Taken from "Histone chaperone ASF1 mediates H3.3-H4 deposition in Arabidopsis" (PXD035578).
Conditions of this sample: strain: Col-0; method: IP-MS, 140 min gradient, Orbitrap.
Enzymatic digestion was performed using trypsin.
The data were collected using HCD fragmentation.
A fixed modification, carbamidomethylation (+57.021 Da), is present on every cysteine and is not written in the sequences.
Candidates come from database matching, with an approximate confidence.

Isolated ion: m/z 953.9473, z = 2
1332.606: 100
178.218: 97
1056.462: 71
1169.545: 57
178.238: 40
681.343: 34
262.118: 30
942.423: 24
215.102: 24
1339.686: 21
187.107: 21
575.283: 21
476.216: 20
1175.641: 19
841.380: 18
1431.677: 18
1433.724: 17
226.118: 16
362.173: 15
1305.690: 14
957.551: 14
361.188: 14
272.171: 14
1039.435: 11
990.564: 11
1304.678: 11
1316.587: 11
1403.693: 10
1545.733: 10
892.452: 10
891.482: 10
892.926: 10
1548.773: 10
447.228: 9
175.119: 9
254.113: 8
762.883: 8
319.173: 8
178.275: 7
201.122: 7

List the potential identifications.
DVFNVYLNTCPHQGSR
Probability: 99%

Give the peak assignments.
ion	m/z
y11	1332.606
y9	1056.462
y10	1169.545
y6	681.343
FN internal	262.118
y8	942.423
b2	215.102
a2	187.107
b5	575.283
b4	476.216
y7	841.380
y12	1431.677
b3	362.173
VFN internal	361.188
y9-17	1039.435
y13	1545.733
y4	447.228
y1	175.119
y3	319.173

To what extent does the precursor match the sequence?
The expected m/z is 953.9469, making the error +0.5 ppm.

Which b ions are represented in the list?
b2, b3, b4 and b5.

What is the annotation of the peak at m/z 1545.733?
The m/z 1545.733 peak is y13, meaning the last 13 residues (NVYLNTCPHQGSR), charge 1+.

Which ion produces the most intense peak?
m/z 1332.606 is identified as y11, representing the last 11 residues (YLNTCPHQGSR), charge 1+.